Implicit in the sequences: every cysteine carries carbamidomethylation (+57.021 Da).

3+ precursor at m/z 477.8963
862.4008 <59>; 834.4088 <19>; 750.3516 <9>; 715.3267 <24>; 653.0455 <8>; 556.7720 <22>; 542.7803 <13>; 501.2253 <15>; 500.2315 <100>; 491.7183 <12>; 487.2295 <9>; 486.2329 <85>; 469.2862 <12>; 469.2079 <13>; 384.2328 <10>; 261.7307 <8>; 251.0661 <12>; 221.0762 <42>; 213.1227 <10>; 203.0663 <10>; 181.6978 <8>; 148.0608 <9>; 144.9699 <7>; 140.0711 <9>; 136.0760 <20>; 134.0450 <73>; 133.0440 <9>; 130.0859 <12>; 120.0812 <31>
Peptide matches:
#1 RINCGNFHLVSD - firm
Elemental formula: C60H94N20O19S
Theoretical neutral mass: 1430.6725 Da
Precursor error: -3.8 ppm
Intensity explained: 59%
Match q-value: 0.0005
Species: Aspergillus oryzae
Peptide ends: one end was not made by the enzyme
Stretches of unproven order: R1-N3, C4-N6
Ions assigned: 120.0812: imm. F; 133.0440: imm. C(cam); 134.0450: y1; 203.0663: y2-H2O; 221.0762: y2; 384.2328: b3; 491.7183: b8-NH3++; 500.2315: b8++; 556.7720: b9++; 715.3267: b6; 862.4008: b7

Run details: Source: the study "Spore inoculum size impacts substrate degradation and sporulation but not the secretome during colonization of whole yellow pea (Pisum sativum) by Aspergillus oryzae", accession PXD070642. The study's record names Lathyrus oleraceus and Aspergillus oryzae RIB40. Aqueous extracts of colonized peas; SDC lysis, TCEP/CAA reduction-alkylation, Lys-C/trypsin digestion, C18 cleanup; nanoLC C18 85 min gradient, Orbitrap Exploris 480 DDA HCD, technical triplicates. Sample details: material: aqueous extract of colonized pea; time: 7 days; medium: whole yellow pea (solid-state fermentation). The proteins underwent trypsin digestion. Instrument of acquisition: Orbitrap Exploris 480.